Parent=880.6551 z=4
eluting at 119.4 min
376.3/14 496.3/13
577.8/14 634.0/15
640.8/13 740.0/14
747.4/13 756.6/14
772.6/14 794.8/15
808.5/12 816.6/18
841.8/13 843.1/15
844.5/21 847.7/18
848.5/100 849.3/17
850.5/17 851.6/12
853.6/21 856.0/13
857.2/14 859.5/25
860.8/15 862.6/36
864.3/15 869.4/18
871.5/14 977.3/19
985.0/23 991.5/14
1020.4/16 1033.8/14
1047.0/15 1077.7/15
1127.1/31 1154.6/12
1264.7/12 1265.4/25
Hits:
#1 [TMT6plex]-C[Carbamidomethyl]SASENLYLDALS[Phospho]LDDEPEEPPAHRPER [55%]
Precursor neutral mass: 3518.591 Da
Peak assignments: 747.4 = y6-18 | 844.5 = y7-18 | 862.6 = y7 | 977.3 = y16^2 | 985.0 = y17-98^2 | 991.5 = b7 | 1033.8 = y17^2 | 1127.1 = y19^2 | 1154.6 = b8 | 1265.4 = y21^2

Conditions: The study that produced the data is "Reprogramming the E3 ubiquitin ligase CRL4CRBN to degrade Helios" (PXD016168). The sample under study is from Homo sapiens. The sample: run type: fraction series; strain: Jurkat; material: cells; health: T-cell acute lymphoblastic leukemia cell line; time: 4 hours; tmt channels: vehicle (DMSO) x3, ALV1 1 µM, ALV2 1 µM; fraction: 2. Protease used: trypsin. Precursors were fragmented using CID; instrument: Orbitrap Fusion Lumos. The fragment scans are low resolution (about ±0.5 m/z).